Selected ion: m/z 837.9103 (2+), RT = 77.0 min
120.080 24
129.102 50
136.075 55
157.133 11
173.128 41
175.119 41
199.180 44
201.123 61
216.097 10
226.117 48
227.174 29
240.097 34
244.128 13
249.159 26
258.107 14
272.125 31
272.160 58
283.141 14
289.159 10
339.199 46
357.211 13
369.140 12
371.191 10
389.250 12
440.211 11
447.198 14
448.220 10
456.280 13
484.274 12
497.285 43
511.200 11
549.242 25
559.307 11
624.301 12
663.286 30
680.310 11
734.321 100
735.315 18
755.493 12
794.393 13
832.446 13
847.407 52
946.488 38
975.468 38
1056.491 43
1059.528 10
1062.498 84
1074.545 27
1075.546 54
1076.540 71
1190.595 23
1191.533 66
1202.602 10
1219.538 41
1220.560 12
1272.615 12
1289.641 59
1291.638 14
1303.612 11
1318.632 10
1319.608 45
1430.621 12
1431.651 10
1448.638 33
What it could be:
* ILEQESQIANMENR: almost certain
Monoisotopic mass: 1673.8043 Da
Error: +1.1 ppm
Matched intensity: 35%
Cleavages seen: 11 of 13
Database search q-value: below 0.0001
Source protein: SNX8 (MEDL_64575, A0A8S3V4B8)
Species: Mytilus edulis
Residues whose order the peaks leave open: M11-E12
Peak labels: y1 = 175.119 | y2 = 289.159 | y4 = 549.242 | y5 = 663.286 | y6 = 734.321 | y7 = 847.407 | y8 = 975.468 | y9 = 1062.498 | y10 = 1191.533 | y11 = 1319.608 | y12 = 1448.638 | b2 = 227.174 | b4 = 484.274 | y12-H2O = 1430.621 | a2 = 199.180 | a4 = 456.280 | int LEQ = 371.191

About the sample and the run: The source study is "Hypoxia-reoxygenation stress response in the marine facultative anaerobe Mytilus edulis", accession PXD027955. The sample was sourced from Mytilus edulis. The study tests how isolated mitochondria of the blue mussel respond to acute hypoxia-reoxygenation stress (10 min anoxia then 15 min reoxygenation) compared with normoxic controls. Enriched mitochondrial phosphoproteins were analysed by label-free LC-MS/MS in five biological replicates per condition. The sample: material: digestive gland mitochondria; extract: phosphoprotein enrichment; treatment: normoxic control. Peptides were produced with trypsin as the protease. MS/MS acquired on Q Exactive.